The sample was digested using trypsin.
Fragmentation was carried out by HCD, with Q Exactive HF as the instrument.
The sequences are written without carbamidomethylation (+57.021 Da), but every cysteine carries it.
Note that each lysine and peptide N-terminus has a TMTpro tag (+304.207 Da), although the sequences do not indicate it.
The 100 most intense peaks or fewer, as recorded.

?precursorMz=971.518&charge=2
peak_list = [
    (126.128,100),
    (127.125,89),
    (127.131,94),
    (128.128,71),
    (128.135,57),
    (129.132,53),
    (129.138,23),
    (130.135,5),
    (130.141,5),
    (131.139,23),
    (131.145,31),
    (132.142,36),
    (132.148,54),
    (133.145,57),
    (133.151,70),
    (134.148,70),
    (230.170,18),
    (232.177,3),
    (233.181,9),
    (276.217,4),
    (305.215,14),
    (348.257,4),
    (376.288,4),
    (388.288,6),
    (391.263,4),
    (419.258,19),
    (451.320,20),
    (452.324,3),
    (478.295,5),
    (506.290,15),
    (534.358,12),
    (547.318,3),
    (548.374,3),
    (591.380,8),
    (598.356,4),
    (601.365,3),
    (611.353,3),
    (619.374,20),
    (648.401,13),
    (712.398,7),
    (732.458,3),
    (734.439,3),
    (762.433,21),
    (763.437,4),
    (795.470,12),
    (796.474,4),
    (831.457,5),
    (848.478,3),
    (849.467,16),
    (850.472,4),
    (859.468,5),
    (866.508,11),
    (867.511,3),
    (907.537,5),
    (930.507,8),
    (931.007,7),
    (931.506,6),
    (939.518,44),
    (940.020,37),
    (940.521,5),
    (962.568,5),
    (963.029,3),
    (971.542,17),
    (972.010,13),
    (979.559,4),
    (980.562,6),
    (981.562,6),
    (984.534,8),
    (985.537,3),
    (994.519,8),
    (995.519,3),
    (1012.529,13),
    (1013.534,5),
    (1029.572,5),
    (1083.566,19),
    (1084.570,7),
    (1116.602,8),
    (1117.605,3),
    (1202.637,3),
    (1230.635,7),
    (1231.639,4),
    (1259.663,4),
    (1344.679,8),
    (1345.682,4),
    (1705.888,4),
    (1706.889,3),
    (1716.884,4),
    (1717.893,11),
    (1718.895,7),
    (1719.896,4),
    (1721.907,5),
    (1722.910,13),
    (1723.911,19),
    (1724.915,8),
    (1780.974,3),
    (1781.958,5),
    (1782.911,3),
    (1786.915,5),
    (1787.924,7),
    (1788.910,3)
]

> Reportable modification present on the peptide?
Yes, methylation on E4 and oxidation on M10.

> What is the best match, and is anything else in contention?
NSLE(+14.02)SYAFNM(+15.99)K
Estimated confidence: 0.90
Could also be: none

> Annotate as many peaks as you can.
126.128 reporter, 127.131 reporter, 127.125 reporter, 128.128 reporter, 134.148 reporter, 133.151 reporter, 133.145 reporter, 128.135 reporter, 132.148 reporter, 129.132 reporter, 939.518 p-CH4SO(2+), 940.020 p-CH4SO(2+) 13C, 132.142 reporter, 131.145 reporter, 131.139 reporter, 129.138 reporter, 762.433 b4, 451.320 y1, 619.374 b3, 419.258 b1, 1083.566 b7, 849.467 b5, 506.290 b2, 305.215 tag ion, 648.401 y3-CH4SO, 1012.529 b6, 795.470 y4-CH4SO, 534.358 y2-CH4SO, 866.508 y5-CH4SO, 1116.602 y7-CH4SO, 930.507 y5, 591.380 a3, 994.519 b6-H2O, 984.534 a6, 1344.679 b9, 1230.635 b8, 712.398 y3, 1084.570 b7 13C, 931.506 y5 13C, 1029.572 y6-CH4SO, 130.135 reporter, 940.521 p-CH4SO(2+) 13C2, 1013.534 b6 13C, 831.457 b5-H2O, 478.295 a2, 859.468 y4, 130.141 reporter, 1231.639 b8 13C, 763.437 b4 13C, 598.356 y2, 850.472 b5 13C, 1259.663 y8-CH4SO, 391.263 a1, 1345.682 b9 13C, 796.474 y4-CH4SO 13C, 995.519 b6-H2O 13C, 1117.605 y7-CH4SO 13C, 734.439 a4, 985.537 a6 13C, 1202.637 a8, 867.511 y5-CH4SO 13C, 601.365 b3-H2O, 452.324 y1 13C

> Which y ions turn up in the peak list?
y1, y2, y3, y4 and y5.

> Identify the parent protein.
Heat shock cognate 71 kDa protein (HSPA8, P11142), residues 540 to 550.

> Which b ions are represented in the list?
b1, b2, b3, b4, b5, b6, b7, b8 and b9.

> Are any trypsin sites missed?
No missed cleavages.